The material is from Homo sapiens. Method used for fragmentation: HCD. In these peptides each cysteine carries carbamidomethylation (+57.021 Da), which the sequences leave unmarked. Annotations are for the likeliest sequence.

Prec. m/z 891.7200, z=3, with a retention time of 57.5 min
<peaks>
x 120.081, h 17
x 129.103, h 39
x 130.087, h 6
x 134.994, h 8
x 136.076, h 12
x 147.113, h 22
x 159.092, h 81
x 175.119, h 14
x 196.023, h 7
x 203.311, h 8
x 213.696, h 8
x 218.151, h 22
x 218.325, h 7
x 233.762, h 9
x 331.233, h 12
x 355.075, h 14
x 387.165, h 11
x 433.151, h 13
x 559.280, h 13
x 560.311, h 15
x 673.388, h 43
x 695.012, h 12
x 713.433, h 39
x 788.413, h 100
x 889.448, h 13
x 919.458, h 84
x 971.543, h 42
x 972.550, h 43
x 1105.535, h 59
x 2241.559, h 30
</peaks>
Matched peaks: 147.113 [y1 +K] | 218.151 [y2 +A] | 331.233 [y3 +L] | 560.311 [y5 +ND] | 673.388 [y6 +L] | 788.413 [y7 +D] | 919.458 [y8 +M] | 1105.535 [y9 +W] | 129.103 [y1-18] | 130.087 [y1-17] | 120.081 [imm. F] | 159.092 [imm. W]
Likeliest peptide: [+42.0106]-NFCQEECLRCEWMDLNDLAK
Reliability: fairly confident, 90%
Mods: acetylation on the N-terminus | Formula: C111H169N31O38S4 | Precursor mass error: +9.5 ppm | Intensity explained: 62% | Taxon: Homo sapiens | Observed mass: 2672.138 Da | Order not fixed by the main ion series: N1-E11, N16-D17